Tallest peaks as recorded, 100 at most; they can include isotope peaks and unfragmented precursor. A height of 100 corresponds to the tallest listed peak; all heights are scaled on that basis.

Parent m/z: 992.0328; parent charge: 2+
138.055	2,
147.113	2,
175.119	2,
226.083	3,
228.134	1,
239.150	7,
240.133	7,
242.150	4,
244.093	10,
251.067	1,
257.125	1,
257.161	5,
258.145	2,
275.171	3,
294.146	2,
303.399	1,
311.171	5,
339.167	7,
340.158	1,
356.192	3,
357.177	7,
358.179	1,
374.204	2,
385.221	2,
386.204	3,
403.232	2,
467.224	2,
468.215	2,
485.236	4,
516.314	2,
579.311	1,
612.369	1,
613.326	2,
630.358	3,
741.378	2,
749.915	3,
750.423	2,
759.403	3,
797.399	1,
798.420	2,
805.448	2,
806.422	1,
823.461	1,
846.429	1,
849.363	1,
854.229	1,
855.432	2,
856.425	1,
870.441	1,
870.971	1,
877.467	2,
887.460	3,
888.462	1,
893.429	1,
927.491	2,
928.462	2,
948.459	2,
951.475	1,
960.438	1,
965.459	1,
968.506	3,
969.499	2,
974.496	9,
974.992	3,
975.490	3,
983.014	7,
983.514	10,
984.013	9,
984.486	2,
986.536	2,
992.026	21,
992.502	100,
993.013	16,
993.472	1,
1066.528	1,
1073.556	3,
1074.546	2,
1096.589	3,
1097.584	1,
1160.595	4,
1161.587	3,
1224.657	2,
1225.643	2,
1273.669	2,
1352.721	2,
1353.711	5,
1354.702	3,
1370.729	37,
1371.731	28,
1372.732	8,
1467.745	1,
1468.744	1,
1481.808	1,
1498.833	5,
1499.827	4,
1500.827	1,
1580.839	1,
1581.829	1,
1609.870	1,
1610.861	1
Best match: ENIQKPLSSVQENIQQK (confident)
Molecular formula: C84H143N25O30 | Calculated monoisotopic mass: 1982.0433 Da | Precursor mass error: +3.9 ppm | Explained intensity: 56% | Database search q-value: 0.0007 | Protein match: Kinesin-like protein KIF11 (KIF11, P52732) | Protein's organism: Homo sapiens | Specificity: one end was not made by the enzyme
Peak identities: 147.113: y1, 275.171: y2, 403.232: y3, 516.314: y4, 630.358: y5, 759.403: y6, 887.460: y7, 986.536: y8, 1073.556: y9, 1160.595: y10, 1273.669: y11, 1370.729: y12, 1498.833: y13, 749.915: y13 2+, 244.093: b2, 357.177: b3, 485.236: b4, 613.326: b5, 823.461: b7, 1096.589: b10, 1224.657: b11, 1353.711: b12, 1467.745: b13, 1580.839: b14, 257.161: y2-H2O, 258.145: y2-NH3, 385.221: y3-H2O, 386.204: y3-NH3, 741.378: y6-H2O, 870.441: y7-NH3, 968.506: y8-H2O, 1352.721: y12-H2O, 1481.808: y13-NH3, 1609.870: y14-NH3, 226.083: b2-H2O, 339.167: b3-H2O, 467.224: b4-H2O, 468.215: b4-NH3, 805.448: b7-H2O, 846.429: b15-NH3 2+, 983.014: p-H2O 2+, 983.514: p-NH3 2+, 992.026: p 2+, 228.134: NI internal, 242.150: IQ internal, 257.125: QQ internal, 356.192: NIQ internal, 358.179: b3 iso1, 750.423: y13 2+ iso1, 888.462: y7 iso1, 984.013: p-NH3 2+ iso1, 1097.584: b10 iso1, 1371.731: y12 iso1, 1372.732: y12 iso2, 1468.744: b13 iso1, 1499.827: y13 iso1, 1500.827: y13 iso2, 1610.861: y14-NH3 iso1

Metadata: In terms of species, the sample is from Homo sapiens. Sample conditions: strain: HSkMC; material: skeletal muscle cells; genotype: overexpression of Flag-tagged cFeimin; treatment: adenoviral infection; bait Flag-cFeimin; time: 48 h differentiation; extract: anti-Flag (DYKDDDK) agarose pull-down; fraction: gel region 75-150 kDa. The protease used was trypsin. Note that the data were acquired on Orbitrap Fusion with HCD fragmentation.